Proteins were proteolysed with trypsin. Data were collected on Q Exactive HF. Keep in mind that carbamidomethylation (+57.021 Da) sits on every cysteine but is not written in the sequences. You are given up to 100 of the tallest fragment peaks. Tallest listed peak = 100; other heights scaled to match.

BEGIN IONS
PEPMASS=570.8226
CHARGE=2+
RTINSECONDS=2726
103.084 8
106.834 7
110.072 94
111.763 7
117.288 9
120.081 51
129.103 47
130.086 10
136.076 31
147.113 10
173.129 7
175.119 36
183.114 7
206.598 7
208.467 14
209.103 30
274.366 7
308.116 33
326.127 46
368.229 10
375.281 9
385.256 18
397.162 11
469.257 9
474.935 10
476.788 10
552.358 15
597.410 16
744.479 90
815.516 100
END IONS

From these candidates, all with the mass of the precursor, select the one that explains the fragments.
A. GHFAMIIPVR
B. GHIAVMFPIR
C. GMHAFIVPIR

Pick C, GMHAFIVPIR. b and y ion matches: 2 for A, 2 for B and 8 for C.

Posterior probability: 0.99
Fragment annotation: imm(H) 110.07, imm(F) 120.08, y1 175.12, internal HA 209.10, b3-H2O 308.12, b3 326.13, y3-NH3 368.23, y3 385.26, b4 397.16, internal HAFI 469.26, y8++ 476.79, y5 597.41, y6 744.48, y7 815.52